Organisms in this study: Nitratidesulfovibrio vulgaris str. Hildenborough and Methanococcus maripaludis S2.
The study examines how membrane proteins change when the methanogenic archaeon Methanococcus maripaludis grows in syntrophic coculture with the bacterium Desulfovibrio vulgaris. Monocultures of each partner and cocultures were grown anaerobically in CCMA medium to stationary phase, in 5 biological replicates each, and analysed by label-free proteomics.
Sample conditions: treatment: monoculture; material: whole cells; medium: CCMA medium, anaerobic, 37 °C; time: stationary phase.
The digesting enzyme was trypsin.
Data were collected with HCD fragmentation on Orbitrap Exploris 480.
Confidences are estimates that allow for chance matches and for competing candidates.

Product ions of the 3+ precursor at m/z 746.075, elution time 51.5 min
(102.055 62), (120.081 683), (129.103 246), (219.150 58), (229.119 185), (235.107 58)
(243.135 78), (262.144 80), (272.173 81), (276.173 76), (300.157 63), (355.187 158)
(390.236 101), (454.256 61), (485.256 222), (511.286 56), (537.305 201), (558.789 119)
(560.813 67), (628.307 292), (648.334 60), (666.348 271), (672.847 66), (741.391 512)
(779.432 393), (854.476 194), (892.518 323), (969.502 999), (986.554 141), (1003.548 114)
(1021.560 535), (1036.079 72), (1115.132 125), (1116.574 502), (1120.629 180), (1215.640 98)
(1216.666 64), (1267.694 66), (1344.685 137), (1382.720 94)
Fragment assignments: 102.06: Imm-E, 120.08: Imm-F, 129.10: y1-H2O, 229.12: int. ID, 243.14: int. EL, 262.14: y2, 276.17: int. FK, 390.24: y3, 485.26: b8++, 511.29: y8++, 537.31: y4, 558.79: b9++, 560.81: y9++, 628.31: b5, 648.33: y5-H2O, 666.35: y5, 672.85: b11++, 741.39: b6, 779.43: y6, 854.48: b7, 892.52: y7, 969.50: b8, 1003.55: y8-H2O, 1021.56: y8, 1116.57: b9, 1120.63: y9, 1215.64: b10, 1267.69: y10, 1344.69: b11, 1382.72: y11
Match: NRIDELLDFVELLEFKDK, probability 90%
PTMs: none; Species: Methanococcus maripaludis; Observed mass: 2235.203 Da